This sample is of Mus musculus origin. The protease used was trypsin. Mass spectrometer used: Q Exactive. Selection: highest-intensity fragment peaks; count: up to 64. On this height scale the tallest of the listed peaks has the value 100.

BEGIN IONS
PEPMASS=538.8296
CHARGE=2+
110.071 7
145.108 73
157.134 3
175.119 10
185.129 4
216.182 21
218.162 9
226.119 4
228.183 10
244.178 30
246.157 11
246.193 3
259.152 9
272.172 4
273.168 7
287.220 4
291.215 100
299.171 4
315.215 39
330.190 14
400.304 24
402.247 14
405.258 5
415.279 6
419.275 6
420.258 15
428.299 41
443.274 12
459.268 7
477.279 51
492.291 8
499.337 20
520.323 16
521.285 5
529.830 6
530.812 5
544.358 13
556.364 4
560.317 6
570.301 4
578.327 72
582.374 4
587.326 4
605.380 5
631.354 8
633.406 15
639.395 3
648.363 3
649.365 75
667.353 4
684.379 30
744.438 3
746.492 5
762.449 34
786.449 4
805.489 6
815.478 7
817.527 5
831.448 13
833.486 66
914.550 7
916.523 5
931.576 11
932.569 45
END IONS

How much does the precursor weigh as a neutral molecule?
That works out to 1075.645 Da: (m/z − 1.00728) × 2.

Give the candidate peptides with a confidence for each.
- (itraq4)-VALATGEK(itraq4), probability 0.99

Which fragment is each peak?
145.108 intact tag | 157.134 int AL-CO | 185.129 int AL | 216.182 a(1)+ | 244.178 b(1)+ | 287.220 a(2)+ | 291.215 y(1)+ | 315.215 b(2)+ | 400.304 a(3)+ | 402.247 y(2)-H2O+ | 420.258 y(2)+ | 428.299 b(3)+ | 459.268 y(3)-H2O+ | 477.279 y(3)+ | 499.337 b(4)+ | 529.830 parent-H2O++ | 560.317 y(4)-H2O+ | 578.327 y(4)+ | 582.374 b(5)-H2O+ | 631.354 y(5)-H2O+ | 639.395 b(6)-H2O+ | 649.365 y(5)+ | 744.438 y(6)-H2O+ | 762.449 y(6)+ | 786.449 b(7)+ | 815.478 y(7)-H2O+ | 833.486 y(7)+

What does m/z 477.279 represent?
Assignment for m/z 477.279: y(3)+, i.e. the last 3 residues (GEK), charge 1+.